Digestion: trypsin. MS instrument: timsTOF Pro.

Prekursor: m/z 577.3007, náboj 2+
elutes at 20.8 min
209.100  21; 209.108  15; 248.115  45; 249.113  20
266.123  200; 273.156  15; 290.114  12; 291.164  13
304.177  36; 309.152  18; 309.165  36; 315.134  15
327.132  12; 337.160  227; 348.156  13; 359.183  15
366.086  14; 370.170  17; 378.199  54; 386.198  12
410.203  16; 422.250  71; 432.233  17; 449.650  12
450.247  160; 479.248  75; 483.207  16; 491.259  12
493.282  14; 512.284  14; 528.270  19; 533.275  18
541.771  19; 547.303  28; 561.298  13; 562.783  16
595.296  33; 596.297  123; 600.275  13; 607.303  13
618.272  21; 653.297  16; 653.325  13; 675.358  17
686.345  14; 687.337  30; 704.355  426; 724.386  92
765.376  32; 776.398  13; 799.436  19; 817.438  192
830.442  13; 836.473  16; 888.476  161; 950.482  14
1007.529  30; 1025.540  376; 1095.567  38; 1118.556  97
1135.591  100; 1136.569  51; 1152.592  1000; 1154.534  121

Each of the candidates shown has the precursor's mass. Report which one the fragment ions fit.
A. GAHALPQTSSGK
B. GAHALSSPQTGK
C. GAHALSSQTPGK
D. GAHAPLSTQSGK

Best fit: A
Per candidate, the matched b and y ions number 15 for A, 9 for B, 9 for C and 9 for D.

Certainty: near certain
Ion assignments: y3+ at 291.164; y4+ at 378.199; y5+ at 479.248; y6+ at 607.303; y7+ at 704.355; y8+ at 817.438; y9+ at 888.476; y10+ at 1025.540; b3+ at 266.123; b4+ at 337.160; b5+ at 450.247; b6+ at 547.303; b7+ at 675.358; b8+ at 776.398; b10+ at 950.482; y3-H2O+ at 273.156; y7-H2O+ at 686.345; y7-NH3+ at 687.337; y8-H2O+ at 799.436; y10-H2O+ at 1007.529; b3-H2O+ at 248.115; b5-H2O+ at 432.233; a4+ at 309.165; a5+ at 422.250